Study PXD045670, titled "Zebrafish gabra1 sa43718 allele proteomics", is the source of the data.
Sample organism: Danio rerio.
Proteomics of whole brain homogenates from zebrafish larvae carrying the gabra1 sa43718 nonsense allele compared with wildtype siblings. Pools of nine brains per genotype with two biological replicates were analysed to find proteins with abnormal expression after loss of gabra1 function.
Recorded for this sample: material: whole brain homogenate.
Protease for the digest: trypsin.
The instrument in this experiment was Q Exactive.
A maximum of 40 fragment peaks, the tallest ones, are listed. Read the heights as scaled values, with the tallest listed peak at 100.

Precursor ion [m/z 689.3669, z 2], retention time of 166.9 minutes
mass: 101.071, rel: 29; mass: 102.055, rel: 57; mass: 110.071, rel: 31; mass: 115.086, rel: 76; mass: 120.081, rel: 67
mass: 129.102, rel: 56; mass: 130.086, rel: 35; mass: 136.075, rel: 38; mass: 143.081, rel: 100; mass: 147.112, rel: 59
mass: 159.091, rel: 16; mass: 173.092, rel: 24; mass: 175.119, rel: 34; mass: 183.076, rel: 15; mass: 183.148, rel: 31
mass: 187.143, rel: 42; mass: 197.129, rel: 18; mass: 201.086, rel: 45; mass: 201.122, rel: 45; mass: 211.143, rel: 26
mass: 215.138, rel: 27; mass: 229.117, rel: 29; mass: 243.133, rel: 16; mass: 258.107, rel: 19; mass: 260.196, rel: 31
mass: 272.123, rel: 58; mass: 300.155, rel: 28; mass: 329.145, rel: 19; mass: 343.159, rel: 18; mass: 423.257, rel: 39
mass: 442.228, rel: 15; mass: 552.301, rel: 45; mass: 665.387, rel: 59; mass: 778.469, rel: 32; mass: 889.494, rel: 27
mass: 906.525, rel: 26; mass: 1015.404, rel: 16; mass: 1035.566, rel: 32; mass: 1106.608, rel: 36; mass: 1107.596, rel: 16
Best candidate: AAEAEQIIEYLK
Confidence: 99%
Modifications: none
Theoretical neutral mass: 1376.7187 Da
Explained intensity: 72%
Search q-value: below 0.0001
Taxon: Danio rerio
Precursor neutral mass: 1376.719 Da
Assignments: 101.071 -> imm Q | 102.055 -> imm E | 115.086 -> a2 | 129.102 -> y1-H2O | 130.086 -> y1-NH3 | 136.075 -> imm Y | 143.081 -> b2 | 147.112 -> y1 | 173.092 -> internal AE-CO | 183.076 -> internal AE-H2O | 201.086 -> internal AE | 215.138 -> internal IE-CO | 243.133 -> internal IE | 258.107 -> internal EQ | 260.196 -> y2 | 272.123 -> b3 | 329.145 -> internal AEQ | 343.159 -> b4 | 423.257 -> y3 | 442.228 -> internal AEQI | 552.301 -> y4 | 665.387 -> y5 | 778.469 -> y6 | 889.494 -> y7-NH3 | 906.525 -> y7 | 1035.566 -> y8 | 1106.608 -> y9